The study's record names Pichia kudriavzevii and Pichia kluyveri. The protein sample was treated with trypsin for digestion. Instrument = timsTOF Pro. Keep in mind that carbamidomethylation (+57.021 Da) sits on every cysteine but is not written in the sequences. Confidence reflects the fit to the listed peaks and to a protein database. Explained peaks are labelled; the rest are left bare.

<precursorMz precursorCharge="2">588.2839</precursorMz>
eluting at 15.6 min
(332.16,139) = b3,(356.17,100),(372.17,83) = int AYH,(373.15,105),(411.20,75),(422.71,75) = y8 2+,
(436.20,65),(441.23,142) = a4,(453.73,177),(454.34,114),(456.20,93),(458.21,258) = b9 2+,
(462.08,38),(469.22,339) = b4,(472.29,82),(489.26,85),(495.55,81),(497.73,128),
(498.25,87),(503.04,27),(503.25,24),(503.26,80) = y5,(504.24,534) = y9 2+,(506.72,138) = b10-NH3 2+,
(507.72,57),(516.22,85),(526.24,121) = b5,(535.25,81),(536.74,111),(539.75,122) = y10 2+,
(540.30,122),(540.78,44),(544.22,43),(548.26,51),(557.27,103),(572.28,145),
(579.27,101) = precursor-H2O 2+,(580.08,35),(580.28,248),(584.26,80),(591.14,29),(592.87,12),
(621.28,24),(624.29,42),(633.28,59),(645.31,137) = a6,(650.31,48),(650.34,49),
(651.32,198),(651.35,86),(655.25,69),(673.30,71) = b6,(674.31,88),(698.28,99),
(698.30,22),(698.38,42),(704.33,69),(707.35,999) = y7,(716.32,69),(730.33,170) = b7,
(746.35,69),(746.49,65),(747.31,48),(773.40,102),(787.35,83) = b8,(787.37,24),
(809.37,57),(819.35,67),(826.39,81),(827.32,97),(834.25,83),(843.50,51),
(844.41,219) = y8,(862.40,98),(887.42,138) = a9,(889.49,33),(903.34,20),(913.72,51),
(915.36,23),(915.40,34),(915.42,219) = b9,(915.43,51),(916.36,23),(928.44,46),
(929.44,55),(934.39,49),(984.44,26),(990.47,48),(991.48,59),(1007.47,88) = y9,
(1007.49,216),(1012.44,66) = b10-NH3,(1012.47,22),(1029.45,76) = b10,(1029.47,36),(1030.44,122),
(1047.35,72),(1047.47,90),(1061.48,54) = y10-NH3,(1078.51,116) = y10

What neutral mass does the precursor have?
Result 1174.553 Da; calc: (m/z − 1.00728) × 2.

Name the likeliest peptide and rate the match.
PAYHGFGGQNK
Assignment confidence: high

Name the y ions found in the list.
y5, y7, y8, y9 and y10.

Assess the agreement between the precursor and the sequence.
The expected m/z is 588.2833, making the error +1.1 ppm.